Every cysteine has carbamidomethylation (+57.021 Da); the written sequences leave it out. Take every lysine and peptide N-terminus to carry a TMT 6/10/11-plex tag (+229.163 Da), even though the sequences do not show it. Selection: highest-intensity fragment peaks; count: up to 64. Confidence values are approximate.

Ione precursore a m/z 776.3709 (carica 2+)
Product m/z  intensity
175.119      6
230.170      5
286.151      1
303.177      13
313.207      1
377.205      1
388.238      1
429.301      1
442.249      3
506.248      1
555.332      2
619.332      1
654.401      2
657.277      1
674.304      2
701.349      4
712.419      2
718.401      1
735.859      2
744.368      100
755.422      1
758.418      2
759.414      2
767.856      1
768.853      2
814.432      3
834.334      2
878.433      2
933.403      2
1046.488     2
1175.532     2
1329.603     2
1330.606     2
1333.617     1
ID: M(ox)EIVCPNCQR, 99%
Elemental formula: C59[13C]4H107N18[15N]O20S3
From protein: Chromosome partitioning protein ParA (DQK91_09210, A0A6P1ZHI6)
Residues the ladder does not order: P6-C8
Annotated peaks: 175.119 is y(1); 230.170 is tag ion; 286.151 is y(2)-NH3; 303.177 is y(2); 377.205 is b(1); 442.249 is b(2)-CH4SO; 506.248 is b(2); 555.332 is b(3)-CH4SO; 619.332 is b(3); 654.401 is b(4)-CH4SO; 657.277 is y(5)-NH3; 674.304 is y(5); 718.401 is b(4); 744.368 is precursor-CH4SO^2; 767.856 is precursor-NH3^2; 814.432 is b(5)-CH4SO; 834.334 is y(6); 878.433 is b(5); 933.403 is y(7); 1046.488 is y(8); 1175.532 is y(9)

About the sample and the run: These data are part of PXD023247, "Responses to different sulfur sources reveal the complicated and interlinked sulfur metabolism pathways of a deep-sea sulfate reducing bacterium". Material from Oceanidesulfovibrio marinus was analysed. Experimental condition: run type: fraction series; strain: CS1; material: cells. Digested with trypsin. Mass spectrometer: Q Exactive Plus. Fragmentation method: HCD.